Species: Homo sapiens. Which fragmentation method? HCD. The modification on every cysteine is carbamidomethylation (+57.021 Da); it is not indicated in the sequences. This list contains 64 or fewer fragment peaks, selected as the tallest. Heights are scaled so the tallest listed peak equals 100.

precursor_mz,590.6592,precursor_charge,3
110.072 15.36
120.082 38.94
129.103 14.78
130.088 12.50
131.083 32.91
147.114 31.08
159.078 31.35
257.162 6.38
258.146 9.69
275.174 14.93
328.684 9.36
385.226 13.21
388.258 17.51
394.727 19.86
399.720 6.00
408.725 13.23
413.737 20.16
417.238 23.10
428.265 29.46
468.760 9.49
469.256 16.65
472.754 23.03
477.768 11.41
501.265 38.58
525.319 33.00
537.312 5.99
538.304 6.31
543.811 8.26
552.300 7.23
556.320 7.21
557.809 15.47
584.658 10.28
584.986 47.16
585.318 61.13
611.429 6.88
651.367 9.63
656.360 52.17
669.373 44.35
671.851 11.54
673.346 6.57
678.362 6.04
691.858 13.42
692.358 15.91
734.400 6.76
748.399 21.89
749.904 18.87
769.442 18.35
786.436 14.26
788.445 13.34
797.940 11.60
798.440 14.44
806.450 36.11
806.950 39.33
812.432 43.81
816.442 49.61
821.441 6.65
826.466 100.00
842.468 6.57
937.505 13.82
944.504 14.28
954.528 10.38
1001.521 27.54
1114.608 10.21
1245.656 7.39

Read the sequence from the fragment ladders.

The neutral mass calculated from the precursor m/z 590.6592 and charge 3+ is 1768.956 Da.

y series, C-terminal residue first, counted from water plus a proton (19.018):
y1 147.114: +128.096 = K
y2 275.174: +128.060 = Q
y3 388.258: +113.084 = L/I
y5 656.360: +268.102 = a gap that fits H + M (order open)
y6 769.442: +113.082 = L/I
y7 826.466: +57.024 = G
y8 954.528: +128.062 = Q
Last y ion to whole peptide (MH+): 815.44 = an unassigned stretch

b ladder, starting at 1.007 for a proton, read from the N-terminus:
b2 159.078: +158.071 = a gap that fits A + S, or G + T (order open)
b4 428.265: +269.187 = a gap that fits L/I + R (order open)
b5 525.319: +97.054 = P
b7 669.373: +144.054 = a gap that fits G + S (order open)
b8 816.442: +147.069 = F
b9 944.504: +128.062 = Q
b10 1001.521: +57.017 = G
b11 1114.608: +113.087 = L/I
b12 1245.656: +131.048 = M

From b 1245.656, y 388.258 and the neutral mass: 137.06 = H

Reading, N- to C-terminus: [158.071][269.187]P[144.054]FQGLMHLQK (unresolved stretches are given as masses). L = Leu or Ile.

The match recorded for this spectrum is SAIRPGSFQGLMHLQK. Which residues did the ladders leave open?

158.071 = SA (calculated 158.069)
269.187 = IR (calculated 269.185)
144.054 = GS (calculated 144.053)
Total: 1768.941 Da calculated, 1768.956 Da from the precursor.

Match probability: 99%
Fragment annotation: 826.466 = y7; 585.318 = prec-NH3^3+i; 656.360 = y5; 816.442 = b8; 584.986 = prec-NH3^3; 669.373 = b7; 812.432 = b15^2; 806.950 = y14^2+i; 120.082 = Imm-F; 501.265 = b10^2; 806.450 = y14^2; 525.319 = b5; 131.083 = a2; 159.078 = b2; 147.114 = y1; 428.265 = b4; 1001.521 = b10; 472.754 = b9^2; 748.399 = b14^2; 413.737 = y7^2; 749.904 = y13^2; 769.442 = y6; 388.258 = y3; 469.256 = y8-NH3^2; 692.358 = b13^2+i; 557.809 = b11^2; 110.072 = Imm-H; 275.174 = y2; 129.103 = y1-H2O; 798.440 = b8-H2O; 944.504 = b9; 937.505 = y8-NH3; 691.858 = b13^2; 788.445 = a8; 408.725 = b8^2; 385.226 = y6^2; 130.088 = y1-NH3; 797.940 = y14-NH3^2; 671.851 = y12^2; 477.768 = y8^2; 954.528 = y8; 584.658 = prec-H2O^3; 1114.608 = b11; 258.146 = y2-NH3; 651.367 = b7-H2O; 328.684 = y5^2; 1245.656 = b12; 257.162 = y2-H2O; 399.720 = b8-H2O^2